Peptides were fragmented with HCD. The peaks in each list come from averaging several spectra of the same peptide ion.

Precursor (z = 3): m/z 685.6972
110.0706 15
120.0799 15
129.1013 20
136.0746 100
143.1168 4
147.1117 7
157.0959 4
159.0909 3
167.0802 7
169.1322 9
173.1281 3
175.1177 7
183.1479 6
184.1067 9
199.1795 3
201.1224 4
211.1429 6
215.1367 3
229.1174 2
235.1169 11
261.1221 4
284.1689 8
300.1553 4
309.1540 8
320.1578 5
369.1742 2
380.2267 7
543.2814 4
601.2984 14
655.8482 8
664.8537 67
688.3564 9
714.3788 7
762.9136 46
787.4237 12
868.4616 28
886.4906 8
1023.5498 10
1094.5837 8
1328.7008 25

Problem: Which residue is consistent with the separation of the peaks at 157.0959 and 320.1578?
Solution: Peak-to-peak difference 163.0619; matches tyrosine (Y), residue mass 163.0633.

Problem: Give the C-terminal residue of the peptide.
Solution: It is lysine (K).

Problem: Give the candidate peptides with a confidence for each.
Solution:
1) GVYPNPVPHAHVVTTTTHK (confidence 99%)

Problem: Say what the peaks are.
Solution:
y1: 147.1117
y2: 284.1689
y6: 688.3564
y7: 787.4237
y8: 886.4906
y9: 1023.5498
y10: 1094.5837
y12: 1328.7008
y12++: 664.8537
y13++: 714.3788
y14++: 762.9136
y16++: 868.4616
b2: 157.0959
b3: 320.1578
y3-H2O++: 184.1067
y12-H2O++: 655.8482
a2: 129.1013
internal VT-CO: 173.1281
internal VT: 201.1224
internal PH: 235.1169
internal YP: 261.1221
internal PNP: 309.1540
H immonium: 110.0706
Y immonium: 136.0746

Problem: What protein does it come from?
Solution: Serine hydroxymethyltransferase (glyA, P0A825), residues 211 to 229.

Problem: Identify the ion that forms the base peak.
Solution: The m/z 136.0746 peak is Y immonium, meaning the immonium ion of tyrosine.